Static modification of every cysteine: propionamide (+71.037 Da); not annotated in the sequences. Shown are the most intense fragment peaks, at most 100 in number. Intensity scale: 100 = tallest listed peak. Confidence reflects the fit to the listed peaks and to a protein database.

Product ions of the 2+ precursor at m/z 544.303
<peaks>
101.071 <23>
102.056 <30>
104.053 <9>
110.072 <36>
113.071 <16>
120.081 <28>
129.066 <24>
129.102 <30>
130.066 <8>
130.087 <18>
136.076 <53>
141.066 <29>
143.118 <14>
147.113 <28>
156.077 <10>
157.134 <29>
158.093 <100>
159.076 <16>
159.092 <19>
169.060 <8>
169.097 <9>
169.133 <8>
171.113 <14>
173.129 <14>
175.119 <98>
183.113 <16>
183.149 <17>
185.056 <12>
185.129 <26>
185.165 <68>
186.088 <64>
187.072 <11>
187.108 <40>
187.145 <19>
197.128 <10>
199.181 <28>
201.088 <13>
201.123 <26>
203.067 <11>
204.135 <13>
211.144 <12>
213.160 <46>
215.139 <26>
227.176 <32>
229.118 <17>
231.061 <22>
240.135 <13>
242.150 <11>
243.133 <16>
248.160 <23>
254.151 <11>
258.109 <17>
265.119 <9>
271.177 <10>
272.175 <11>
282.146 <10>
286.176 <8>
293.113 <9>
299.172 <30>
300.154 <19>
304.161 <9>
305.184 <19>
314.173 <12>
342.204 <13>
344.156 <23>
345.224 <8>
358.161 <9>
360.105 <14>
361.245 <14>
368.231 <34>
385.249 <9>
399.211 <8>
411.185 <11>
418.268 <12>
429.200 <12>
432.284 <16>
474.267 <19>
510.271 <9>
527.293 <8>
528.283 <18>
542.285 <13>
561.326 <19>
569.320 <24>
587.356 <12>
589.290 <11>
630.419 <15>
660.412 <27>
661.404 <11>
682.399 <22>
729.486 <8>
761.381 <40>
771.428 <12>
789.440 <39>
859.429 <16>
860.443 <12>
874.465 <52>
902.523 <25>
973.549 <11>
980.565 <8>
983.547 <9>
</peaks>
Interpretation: NALEVEALTK
Certainty: high
Mods: none
Elemental formula: C47H82N12O17
Share of listed intensity explained: 28%
Cleavages seen: 8 of 9
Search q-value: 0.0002
Stretches of unproven order: E4-V5
What each peak is:
- 147.113: y1+ +K
- 248.160: y2+ +T
- 361.245: y3+ +L
- 432.284: y4+ +A
- 561.326: y5+ +E
- 789.440: y7+ +EV
- 902.523: y8+ +L
- 973.549: y9+ +A
- 186.088: b2+ +NA
- 299.172: b3+ +L
- 129.102: y1-H2O+
- 130.087: y1-NH3+
- 771.428: y7-H2O+
- 169.060: b2-NH3+
- 282.146: b3-NH3+
- 411.185: b4-NH3+
- 158.093: a2+
- 271.177: a3+
- 286.176: internal ALT
- 300.154: internal VEA
- 314.173: internal ALE
- 342.204: internal LEV
- 358.161: internal EVE
- 429.200: internal EVEA
- 102.056: Imm-E
Apparently also in the isolation window: DDEVIVLTGK, 2+, precursor 544.80. Ions: y2+ 204.135, b2+ 231.061, y3+ 305.184, b3+ 360.105, y4+ 418.268, y6+ 630.419, y7+ 729.486

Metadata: The peptides come from proteins digested with trypsin. Spectrometer: Q Exactive.